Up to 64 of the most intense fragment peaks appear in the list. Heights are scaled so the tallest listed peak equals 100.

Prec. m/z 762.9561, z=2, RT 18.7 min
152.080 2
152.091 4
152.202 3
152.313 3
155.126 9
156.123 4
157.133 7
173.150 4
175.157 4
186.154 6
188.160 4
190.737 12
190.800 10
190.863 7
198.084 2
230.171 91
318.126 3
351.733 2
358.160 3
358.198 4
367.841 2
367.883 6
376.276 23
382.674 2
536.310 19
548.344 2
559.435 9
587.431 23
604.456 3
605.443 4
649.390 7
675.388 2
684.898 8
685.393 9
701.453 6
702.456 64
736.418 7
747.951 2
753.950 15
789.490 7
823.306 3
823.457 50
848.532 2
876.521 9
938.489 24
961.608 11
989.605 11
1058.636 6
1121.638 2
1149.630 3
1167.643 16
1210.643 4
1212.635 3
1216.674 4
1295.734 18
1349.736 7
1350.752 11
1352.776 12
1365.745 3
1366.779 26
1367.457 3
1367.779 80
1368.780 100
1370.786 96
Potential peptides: {"(+229.16)-K(+229.16)DSSLC(+57.02)K(+229.16)": "99%"}
Mods: a TMT 6/10/11-plex tag on the N-terminus, a TMT 6/10/11-plex tag on K1, carbamidomethylation on C6 and a TMT 6/10/11-plex tag on K7
Elemental formula: C57[13C]12H120N13[15N]3O19S
Explained intensity: 41%
Cleavages seen: 6 of 6
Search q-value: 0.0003
Precursor neutral mass: 1523.898 Da
Residues the ladder does not order: none
Peak assignments:
ion	m/z
cleaved tag	230.171
b2+	702.456
y5+	823.457
y6+	938.489
b1+	587.431
y1+	376.276
y2+	536.310
prec-H2O++	753.950
b5+	989.605
a5+	961.608
a1+	559.435
b4+	876.521
b3+	789.490
y4+	736.418
y3+	649.390
b6+	1149.630
a6+	1121.638

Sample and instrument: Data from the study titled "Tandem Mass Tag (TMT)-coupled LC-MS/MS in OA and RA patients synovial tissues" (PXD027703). The sample material stems from Homo sapiens. Conditions of this sample: run type: fraction series; material: synovial tissue; mixed groups: rheumatoid arthritis pools and osteoarthritis pools; extract: high pH reversed-phase peptide fraction. Enzymatic digestion was performed using trypsin. Mass spectrometer: Q Exactive. Fragmentation method: HCD.